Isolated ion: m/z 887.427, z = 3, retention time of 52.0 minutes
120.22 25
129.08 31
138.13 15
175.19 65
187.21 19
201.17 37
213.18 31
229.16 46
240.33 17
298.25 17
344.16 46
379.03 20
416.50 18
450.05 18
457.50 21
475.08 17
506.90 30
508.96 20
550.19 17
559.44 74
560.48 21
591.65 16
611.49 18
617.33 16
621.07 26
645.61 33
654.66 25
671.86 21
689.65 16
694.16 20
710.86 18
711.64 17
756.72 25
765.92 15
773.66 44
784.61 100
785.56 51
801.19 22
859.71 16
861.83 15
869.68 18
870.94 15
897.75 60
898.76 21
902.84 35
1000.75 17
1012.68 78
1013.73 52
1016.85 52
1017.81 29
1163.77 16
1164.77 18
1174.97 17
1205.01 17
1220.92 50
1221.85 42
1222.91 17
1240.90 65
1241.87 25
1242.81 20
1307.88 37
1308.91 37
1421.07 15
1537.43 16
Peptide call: GDRDDGPAIDIDLSGFNEQNDLKR [0.99]
Molecular formula: C110H174N34O43
Calculated mass: 2659.2474 Da
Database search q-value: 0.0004
Labelled peaks:
120.22  imm. F
175.19  y1
416.50  y3
506.90  b10^2 or y13-H2O^3
508.96  y8^2
559.44  b5
560.48  b5 isotope
621.07  b12^2
645.61  y5
654.66  y11^2
756.72  y6-NH3 or a8
773.66  y6
784.61  b8
785.56  b8 isotope
869.68  a9
897.75  b9
898.76  b9 isotope
902.84  y7
1012.68  b10
1013.73  b10 isotope
1016.85  y8
1017.81  y8 isotope
1163.77  y9
1220.92  y10
1221.85  y10 isotope
1240.90  b12
1241.87  b12 isotope
1307.88  y11
1308.91  y11 isotope
1421.07  y12

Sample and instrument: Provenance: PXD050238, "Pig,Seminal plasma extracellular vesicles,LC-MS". Source species: Sus scrofa domesticus. Proteomics of seminal plasma extracellular vesicles from boars with extremely high or low sperm motility, to find protein biomarkers related to sperm motility. Twelve boars were studied, six per motility group. Extracellular vesicles isolated from seminal plasma by differential ultracentrifugation and 0.22 µm filtration; lysed in 8 M urea, reduced, alkylated, trypsin-digested by FASP; C18 nano-LC with 12-step separation on Orbitrap Fusion, data-dependent MS/MS. Conditions of this sample: strain: Yorkshire; material: seminal plasma extracellular vesicles; extract: ultracentrifugation-isolated vesicles, urea lysis, FASP trypsin digest. The protease here was trypsin. Instrument = Orbitrap Fusion; fragmentation = HCD. Fragment tolerance: 0.5 m/z.